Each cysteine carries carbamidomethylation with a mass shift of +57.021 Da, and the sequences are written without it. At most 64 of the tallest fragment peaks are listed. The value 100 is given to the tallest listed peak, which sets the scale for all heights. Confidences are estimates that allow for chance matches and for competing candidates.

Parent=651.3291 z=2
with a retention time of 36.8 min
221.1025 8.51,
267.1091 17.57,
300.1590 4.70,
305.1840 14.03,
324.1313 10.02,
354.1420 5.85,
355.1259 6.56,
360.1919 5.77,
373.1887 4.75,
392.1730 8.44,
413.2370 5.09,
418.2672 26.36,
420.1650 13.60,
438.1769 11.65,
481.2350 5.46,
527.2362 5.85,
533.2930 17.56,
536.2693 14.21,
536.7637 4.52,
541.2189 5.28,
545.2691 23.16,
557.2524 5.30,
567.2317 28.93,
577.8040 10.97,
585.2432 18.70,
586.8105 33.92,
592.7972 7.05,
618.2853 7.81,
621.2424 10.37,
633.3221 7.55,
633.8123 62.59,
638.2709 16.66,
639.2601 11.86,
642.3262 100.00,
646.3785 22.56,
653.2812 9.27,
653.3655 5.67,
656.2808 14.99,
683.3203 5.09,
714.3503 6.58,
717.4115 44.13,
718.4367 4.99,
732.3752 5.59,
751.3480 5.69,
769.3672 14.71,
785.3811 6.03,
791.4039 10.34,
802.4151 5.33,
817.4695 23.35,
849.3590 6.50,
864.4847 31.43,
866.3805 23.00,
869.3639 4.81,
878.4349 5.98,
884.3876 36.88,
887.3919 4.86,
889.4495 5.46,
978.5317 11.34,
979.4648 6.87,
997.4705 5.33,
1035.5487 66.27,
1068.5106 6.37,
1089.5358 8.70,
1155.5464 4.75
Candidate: EHGNFALDLASK (secure, 99%)
Molecular formula: C57H88N16O19
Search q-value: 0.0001
Precursor neutral mass: 1300.644 Da
Annotation:
305.1840 → y3
418.2672 → y4
533.2930 → y5
646.3785 → y6
717.4115 → y7
864.4847 → y8
978.5317 → y9
1035.5487 → y10
586.8105 → y11^2
267.1091 → b2
324.1313 → b3
438.1769 → b4
585.2432 → b5
656.2808 → b6
769.3672 → b7
884.3876 → b8
997.4705 → b9
1068.5106 → b10
1155.5464 → b11
577.8040 → y11-H2O^2
420.1650 → b4-H2O
567.2317 → b5-H2O
638.2709 → b6-H2O
639.2601 → b6-NH3
751.3480 → b7-H2O
866.3805 → b8-H2O
979.4648 → b9-H2O
557.2524 → a5
642.3262 → prec-H2O^2
300.1590 → internal ALD

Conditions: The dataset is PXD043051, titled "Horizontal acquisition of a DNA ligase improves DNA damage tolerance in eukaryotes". This sample is of Adineta vaga origin. Recorded for this sample: material: whole animal soluble protein extract. Proteins were cut into peptides with trypsin. MS instrument: timsTOF Pro.